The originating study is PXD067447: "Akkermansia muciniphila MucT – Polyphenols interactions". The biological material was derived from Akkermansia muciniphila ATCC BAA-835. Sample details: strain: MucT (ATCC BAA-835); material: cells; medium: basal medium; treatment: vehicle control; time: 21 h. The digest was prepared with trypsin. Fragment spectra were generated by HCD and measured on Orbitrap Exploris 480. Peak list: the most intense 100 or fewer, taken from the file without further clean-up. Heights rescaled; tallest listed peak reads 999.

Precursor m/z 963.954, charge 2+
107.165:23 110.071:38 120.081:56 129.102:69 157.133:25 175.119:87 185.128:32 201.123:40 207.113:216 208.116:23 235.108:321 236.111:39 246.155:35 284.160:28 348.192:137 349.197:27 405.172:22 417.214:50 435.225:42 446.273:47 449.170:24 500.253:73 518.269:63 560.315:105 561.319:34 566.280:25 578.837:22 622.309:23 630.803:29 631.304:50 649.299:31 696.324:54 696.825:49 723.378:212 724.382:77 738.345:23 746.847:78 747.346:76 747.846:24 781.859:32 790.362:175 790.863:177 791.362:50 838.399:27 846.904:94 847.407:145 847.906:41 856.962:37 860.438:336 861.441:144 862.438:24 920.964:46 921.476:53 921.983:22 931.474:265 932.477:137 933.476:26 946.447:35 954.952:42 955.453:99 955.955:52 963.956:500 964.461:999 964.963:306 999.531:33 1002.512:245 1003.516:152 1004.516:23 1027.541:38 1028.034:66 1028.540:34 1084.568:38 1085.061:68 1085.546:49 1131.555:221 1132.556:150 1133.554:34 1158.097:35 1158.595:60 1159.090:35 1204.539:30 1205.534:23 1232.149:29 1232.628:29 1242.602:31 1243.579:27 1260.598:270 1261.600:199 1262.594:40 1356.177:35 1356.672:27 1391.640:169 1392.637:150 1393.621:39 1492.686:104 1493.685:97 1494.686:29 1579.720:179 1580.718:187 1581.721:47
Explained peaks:
  175.119 y1 +R
  246.155 y2 +A
  446.273 y4 +SL
  560.315 y5 +N
  723.378 y6 +Y
  860.438 y7 +H
  931.474 y8 +A
  1002.512 y9 +A
  1131.555 y10 +E
  566.280 y10^2
  1260.598 y11 +E
  630.803 y11^2
  1391.640 y12 +M
  696.324 y12^2
  1492.686 y13 +T
  746.847 y13^2
  1579.720 y14 +S
  790.362 y14^2
  846.904 y15^2 +I
  235.108 b2 +SF
  348.192 b3 +I
  435.225 b4 +S
  1204.539 b11
  1243.579 y11-17
  838.399 y15-17^2
  417.214 b4-18
  649.299 b6-18
  207.113 a2
  954.952 precursor-18^2
  963.956 precursor^2
  157.133 internal LA-28
  185.128 internal LA
  201.123 internal IS
  449.170 internal STME
  110.071 immonium H
  120.081 immonium F
  208.116 a2 M+1
  236.111 b2 M+1
  349.197 b3 M+1
  561.319 y5 M+1
  696.825 y12^2 M+1
  724.382 y6 M+1
  747.346 y13^2 M+1
  747.846 y13^2 M+2
  790.863 y14^2 M+1
  791.362 y14^2 M+2
  847.407 y15^2 M+1
  847.906 y15^2 M+2
  861.441 y7 M+1
  862.438 y7 M+2
  932.477 y8 M+1
  933.476 y8 M+2
  964.461 precursor^2 M+1
  964.963 precursor^2 M+2
  1003.516 y9 M+1
  1004.516 y9 M+2
  1132.556 y10 M+1
  1133.554 y10 M+2
  1205.534 b11 M+1
  1261.600 y11 M+1
  1262.594 y11 M+2
  1392.637 y12 M+1
  1493.685 y13 M+1
  1494.686 y13 M+2
  1580.718 y14 M+1
  1581.721 y14 M+2
Matches:
* SFISTMEEAAHYNSLAR [high]
PTMs: none | Formula: C83H127N23O28S | Organism: Akkermansia muciniphila | Measured neutral mass: 1925.893 Da